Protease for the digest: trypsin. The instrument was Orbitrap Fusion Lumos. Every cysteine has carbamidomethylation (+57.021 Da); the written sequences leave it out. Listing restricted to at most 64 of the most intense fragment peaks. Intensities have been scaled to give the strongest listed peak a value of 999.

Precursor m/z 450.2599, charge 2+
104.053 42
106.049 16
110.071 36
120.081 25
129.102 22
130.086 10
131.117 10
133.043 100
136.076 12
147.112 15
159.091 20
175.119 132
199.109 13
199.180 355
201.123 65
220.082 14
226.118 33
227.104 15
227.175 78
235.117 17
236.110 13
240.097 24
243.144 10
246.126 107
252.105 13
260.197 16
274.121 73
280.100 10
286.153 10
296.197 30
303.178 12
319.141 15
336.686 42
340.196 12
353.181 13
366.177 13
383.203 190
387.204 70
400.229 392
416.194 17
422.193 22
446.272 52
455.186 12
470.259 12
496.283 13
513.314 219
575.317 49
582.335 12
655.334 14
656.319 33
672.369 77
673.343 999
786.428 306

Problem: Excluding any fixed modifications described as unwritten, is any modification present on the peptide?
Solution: The answer is no.

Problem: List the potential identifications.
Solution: ILCLPQR
Estimated probability: 99%

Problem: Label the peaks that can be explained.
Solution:
- Imm-C(cam), 133.043
- y1, 175.119
- a2, 199.180
- int. PQ, 226.118
- b2, 227.175
- int. LC-CO, 246.126
- int. LC, 274.121
- y2-NH3, 286.153
- y2, 303.178
- y3-NH3, 383.203
- b3, 387.204
- y3, 400.229
- y4-NH3, 496.283
- y4, 513.314
- y5-NH3, 656.319
- y5, 673.343
- y6, 786.428

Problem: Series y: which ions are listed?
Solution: y1, y2, y3, y4, y5 and y6.

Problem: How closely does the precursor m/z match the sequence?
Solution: The computed m/z is 450.2602; the error is therefore -0.7 ppm.